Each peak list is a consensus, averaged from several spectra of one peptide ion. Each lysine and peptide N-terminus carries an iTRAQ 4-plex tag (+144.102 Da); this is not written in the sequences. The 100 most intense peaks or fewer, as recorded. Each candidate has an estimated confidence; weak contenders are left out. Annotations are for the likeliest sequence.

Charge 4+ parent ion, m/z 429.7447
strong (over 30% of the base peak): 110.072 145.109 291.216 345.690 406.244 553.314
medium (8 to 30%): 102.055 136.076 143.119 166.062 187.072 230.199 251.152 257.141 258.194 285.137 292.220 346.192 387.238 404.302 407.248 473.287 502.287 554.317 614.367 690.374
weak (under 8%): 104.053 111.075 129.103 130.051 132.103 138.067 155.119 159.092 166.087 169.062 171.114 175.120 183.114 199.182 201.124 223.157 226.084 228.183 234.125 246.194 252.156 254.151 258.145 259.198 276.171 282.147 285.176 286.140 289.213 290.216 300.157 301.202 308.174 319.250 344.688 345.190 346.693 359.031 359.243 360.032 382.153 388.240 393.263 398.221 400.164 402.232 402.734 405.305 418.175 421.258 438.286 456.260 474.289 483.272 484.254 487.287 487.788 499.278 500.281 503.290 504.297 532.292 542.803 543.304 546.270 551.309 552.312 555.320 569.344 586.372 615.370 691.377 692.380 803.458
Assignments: 291.216: y1 +K, 406.244: y2 +D, 553.314: y3 +F, 690.374: y4 +H, 345.690: y4++, 803.458: y5 +I, 402.232: y5++, 487.287: y7++ +GI, 258.194: b1 +I, 387.238: b2 +E, 614.367: b4 +NI, 388.240: y2-H2O, 542.803: y8-H2O++, 483.272: b3-H2O, 484.254: b3-NH3, 230.199: a1, 359.243: a2, 473.287: a3, 586.372: a4, 143.119: internal GI-CO, 169.062: internal EG-H2O, 171.114: internal GI, 187.072: internal EG, 223.157: internal IH-CO, 251.152: internal IH, 257.141: internal HF-CO, 282.147: internal IEG-H2O, 285.137: internal HF, 300.157: internal IEG, 398.221: internal IHF, 400.164: internal HFD, 421.258: internal GIIH, 102.055: E immonium, 110.072: H immonium, 145.109: whole tag, 111.075: H immonium isotope, 252.156: internal IH isotope, 258.145: internal HF-CO isotope, 259.198: b1 isotope, 286.140: internal HF isotope, 292.220: y1 isotope, 346.192: y4++ isotope, 346.693: y4++ 2nd isotope, 402.734: y5++ isotope, 407.248: y2 isotope, 474.289: a3 isotope, 487.788: y7++ isotope, 543.304: y8-H2O++ isotope, 554.317: y3 isotope, 555.320: y3 2nd isotope, 615.370: b4 isotope, 691.377: y4 isotope, 692.380: y4 2nd isotope
Proposed peptides:
* IENIEGIIHFDK: confident
Modified residues: only the fixed ones | Calculated mass: 1714.9498 Da | Bonds covered: 9 of 11 | Order not shown by the fragments: N3-I4, G6-I7

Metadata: In terms of species, the sample is from Plasmodium falciparum. Fragmentation technique: HCD.